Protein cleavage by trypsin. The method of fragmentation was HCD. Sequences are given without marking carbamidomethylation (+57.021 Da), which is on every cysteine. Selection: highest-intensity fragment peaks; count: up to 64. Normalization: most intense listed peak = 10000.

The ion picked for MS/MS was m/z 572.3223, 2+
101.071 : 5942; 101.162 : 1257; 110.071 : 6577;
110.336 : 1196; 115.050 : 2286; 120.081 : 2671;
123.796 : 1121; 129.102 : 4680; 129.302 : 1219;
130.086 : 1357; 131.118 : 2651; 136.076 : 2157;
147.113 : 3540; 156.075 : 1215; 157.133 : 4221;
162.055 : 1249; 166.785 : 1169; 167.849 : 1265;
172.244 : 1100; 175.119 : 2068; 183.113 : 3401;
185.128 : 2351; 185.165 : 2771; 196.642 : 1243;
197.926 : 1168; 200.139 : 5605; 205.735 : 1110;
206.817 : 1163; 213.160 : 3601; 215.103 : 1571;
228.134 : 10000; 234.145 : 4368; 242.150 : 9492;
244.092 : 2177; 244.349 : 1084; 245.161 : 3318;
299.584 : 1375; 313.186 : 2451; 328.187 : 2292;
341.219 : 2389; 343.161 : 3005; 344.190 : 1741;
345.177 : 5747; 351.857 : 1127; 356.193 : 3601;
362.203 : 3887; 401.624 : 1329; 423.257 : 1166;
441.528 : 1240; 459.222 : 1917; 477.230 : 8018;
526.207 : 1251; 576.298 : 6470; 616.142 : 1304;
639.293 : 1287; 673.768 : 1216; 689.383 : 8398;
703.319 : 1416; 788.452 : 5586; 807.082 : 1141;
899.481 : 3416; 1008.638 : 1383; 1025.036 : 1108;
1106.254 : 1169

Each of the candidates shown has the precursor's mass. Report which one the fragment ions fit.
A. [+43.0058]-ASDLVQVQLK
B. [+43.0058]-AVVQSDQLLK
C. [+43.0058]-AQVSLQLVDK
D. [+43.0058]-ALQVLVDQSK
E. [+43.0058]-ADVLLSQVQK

[+43.0058]-ALQVLVDQSK, candidate D. Matched b and y ions stand at 2 for A, 3 for B, 2 for C, 10 for D and 2 for E.

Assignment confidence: 99%
Ion assignments: b2 228.13 | int. LQ 242.15 | y6 689.38 | y4 477.23 | y5 576.30 | Imm-Q 101.07 | y3-NH3 345.18 | a2 200.14 | y7 788.45 | y1-H2O 129.10 | y2 234.15 | y3 362.20 | int. VL 213.16 | b3 356.19 | y1 147.11 | y8-NH3 899.48 | int. VDQ 343.16 | int. VL-CO 185.17 | int. LQV 341.22 | int. LVD 328.19 | b1 115.05 | int. DQ 244.09 | y4-H2O 459.22 | y3-H2O 344.19 | int. VD 215.10 | y1-NH3 130.09